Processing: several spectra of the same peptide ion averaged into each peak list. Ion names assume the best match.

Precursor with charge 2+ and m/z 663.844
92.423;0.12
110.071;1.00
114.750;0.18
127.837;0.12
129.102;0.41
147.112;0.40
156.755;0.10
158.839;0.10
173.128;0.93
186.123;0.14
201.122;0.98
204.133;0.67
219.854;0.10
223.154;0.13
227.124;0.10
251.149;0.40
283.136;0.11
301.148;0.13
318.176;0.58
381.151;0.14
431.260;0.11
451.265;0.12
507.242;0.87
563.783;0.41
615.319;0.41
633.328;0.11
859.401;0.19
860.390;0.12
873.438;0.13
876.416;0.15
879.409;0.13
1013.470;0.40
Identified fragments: 147.112 -> y1 +K; 204.133 -> y2 +G; 318.176 -> y3 +N; 431.260 -> y4 +L; 633.328 -> y5 +W[+15.9949]; 876.416 -> y7 +QD; 1013.470 -> y8 +H; 507.242 -> y8++; 563.783 -> y9++ +L; 201.122 -> b2 +TV; 451.265 -> b4 +LH; 129.102 -> y1-H2O; 186.123 -> y2-H2O; 301.148 -> y3-NH3; 173.128 -> a2; 223.154 -> int(LH-CO); 251.149 -> int(LH); 381.151 -> int(HQD); 110.071 -> imm H
Top candidate: TVLHQDW[+15.9949]LNGK, 99%
PTMs: oxidation on W7 | Theoretical neutral mass: 1325.6728 Da | Intensity explained: 81% | Order not shown by the fragments: T1-V2, Q5-D6

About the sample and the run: MS2 fragmentation method: HCD.